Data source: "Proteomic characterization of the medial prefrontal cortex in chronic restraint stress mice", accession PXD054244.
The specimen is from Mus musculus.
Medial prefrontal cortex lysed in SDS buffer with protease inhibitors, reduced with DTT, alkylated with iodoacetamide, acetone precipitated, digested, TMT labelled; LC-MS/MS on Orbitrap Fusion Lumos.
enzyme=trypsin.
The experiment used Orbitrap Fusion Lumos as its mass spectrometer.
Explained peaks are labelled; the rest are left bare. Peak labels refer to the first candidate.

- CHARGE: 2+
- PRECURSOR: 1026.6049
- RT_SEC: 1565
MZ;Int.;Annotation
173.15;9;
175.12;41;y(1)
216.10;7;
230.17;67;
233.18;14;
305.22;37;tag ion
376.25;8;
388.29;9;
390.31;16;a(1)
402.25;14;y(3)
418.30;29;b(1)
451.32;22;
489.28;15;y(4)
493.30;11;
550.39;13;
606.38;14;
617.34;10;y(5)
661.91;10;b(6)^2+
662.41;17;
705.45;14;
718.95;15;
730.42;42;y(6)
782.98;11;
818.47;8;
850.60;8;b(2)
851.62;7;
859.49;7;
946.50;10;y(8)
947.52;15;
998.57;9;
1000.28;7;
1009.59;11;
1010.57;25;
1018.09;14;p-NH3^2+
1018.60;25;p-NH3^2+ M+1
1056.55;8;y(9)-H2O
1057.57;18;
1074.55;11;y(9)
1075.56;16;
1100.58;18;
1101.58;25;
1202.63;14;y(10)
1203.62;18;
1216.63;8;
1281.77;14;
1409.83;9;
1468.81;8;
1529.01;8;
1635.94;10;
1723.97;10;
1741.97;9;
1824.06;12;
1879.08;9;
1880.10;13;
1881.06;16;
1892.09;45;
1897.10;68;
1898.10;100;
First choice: [TMTpro]-LK[TMTpro]QQSELQSQVR, good, 90%
Elemental formula: C76[13C]14H156N22[15N]4O27
Monoisotopic mass: 2051.1984 Da
Precursor error: -1.6 ppm
Share of listed intensity explained: 29%
Backbone bonds with an ion: 9 of 11
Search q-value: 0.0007
Protein match: LIM and SH3 domain protein 1 (Lasp1, Q61792)
Protein positions: 74-85
Taxon: Mus musculus
Residues the ladder does not order: S5-E6, Q10-V11